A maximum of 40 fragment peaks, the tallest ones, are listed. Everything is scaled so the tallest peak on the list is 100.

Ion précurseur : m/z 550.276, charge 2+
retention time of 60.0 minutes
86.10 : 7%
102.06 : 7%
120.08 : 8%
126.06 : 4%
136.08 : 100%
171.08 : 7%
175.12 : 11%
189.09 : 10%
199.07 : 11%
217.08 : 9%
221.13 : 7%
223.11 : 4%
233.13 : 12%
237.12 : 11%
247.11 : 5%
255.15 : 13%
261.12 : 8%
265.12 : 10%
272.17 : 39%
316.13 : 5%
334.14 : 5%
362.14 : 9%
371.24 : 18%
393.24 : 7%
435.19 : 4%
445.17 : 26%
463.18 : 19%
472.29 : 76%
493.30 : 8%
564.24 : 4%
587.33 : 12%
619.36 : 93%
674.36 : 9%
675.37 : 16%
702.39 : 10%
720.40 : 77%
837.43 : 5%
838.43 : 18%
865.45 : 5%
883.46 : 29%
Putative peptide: ESYTFTVPR, confident
Cleavages seen: 7 of 8
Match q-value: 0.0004
Source protein: Cadherin-1 (CDH1, P12830)
Protein positions: 35-43
Species: Homo sapiens
Observed mass: 1098.537 Da
Residues the ladder does not order: E1-S2
Fragment matches:
86.10 : 7% none
102.06 : 7% a_1
120.08 : 8% immonium F
126.06 : 4% none
136.08 : 100% immonium Y
171.08 : 7% none
175.12 : 11% y_1
189.09 : 10% a_2
199.07 : 11% b_2-H2O
217.08 : 9% b_2
221.13 : 7% none
223.11 : 4% none
233.13 : 12% none
237.12 : 11% internal YT-CO
247.11 : 5% internal YT-H2O
255.15 : 13% y_2-NH3
261.12 : 8% none
265.12 : 10% internal YT
272.17 : 39% y_2
316.13 : 5% none
334.14 : 5% none
362.14 : 9% b_3-H2O
371.24 : 18% y_3
393.24 : 7% none
435.19 : 4% none
445.17 : 26% none
463.18 : 19% b_4-H2O
472.29 : 76% y_4
493.30 : 8% none
564.24 : 4% none
587.33 : 12% none
619.36 : 93% y_5
674.36 : 9% none
675.37 : 16% none
702.39 : 10% y_6-H2O
720.40 : 77% y_6
837.43 : 5% none
838.43 : 18% none
865.45 : 5% y_7-H2O
883.46 : 29% y_7

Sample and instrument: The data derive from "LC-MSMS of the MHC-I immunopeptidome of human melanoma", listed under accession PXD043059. Derived from Homo sapiens. Recorded for this sample: extract: MHC class I immunoprecipitated peptides. Digestion enzyme: none used. The mass spectrometer used for acquisition was orbitrap.